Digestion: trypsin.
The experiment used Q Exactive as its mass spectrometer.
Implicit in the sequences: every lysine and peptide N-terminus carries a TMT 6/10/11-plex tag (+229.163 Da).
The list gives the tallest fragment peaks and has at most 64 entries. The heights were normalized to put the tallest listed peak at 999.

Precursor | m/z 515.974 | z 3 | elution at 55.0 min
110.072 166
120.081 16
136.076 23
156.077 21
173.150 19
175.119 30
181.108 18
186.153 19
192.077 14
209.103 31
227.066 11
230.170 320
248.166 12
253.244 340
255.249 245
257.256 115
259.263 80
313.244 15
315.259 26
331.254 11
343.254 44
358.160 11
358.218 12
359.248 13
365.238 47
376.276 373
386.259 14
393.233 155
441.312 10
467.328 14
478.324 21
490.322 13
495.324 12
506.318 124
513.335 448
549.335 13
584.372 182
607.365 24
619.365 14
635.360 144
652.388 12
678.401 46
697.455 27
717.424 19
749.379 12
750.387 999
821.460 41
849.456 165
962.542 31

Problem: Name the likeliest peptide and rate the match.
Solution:
1. YLEDVLAHK [very high, 99%]

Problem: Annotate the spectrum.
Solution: 376.276 y1, 513.335 y2, 584.372 y3, 697.455 y4, 393.233 b1, 506.318 b2, 635.360 b3, 750.387 b4, 849.456 b5, 962.542 b6, 359.248 y1-NH3, 495.324 y2-H2O, 365.238 a1, 478.324 a2, 607.365 a3, 821.460 a5, 181.108 AH-CO internal, 209.103 AH internal, 358.160 LED internal, 110.072 Imm-H, 136.076 Imm-Y, 230.170 intact tag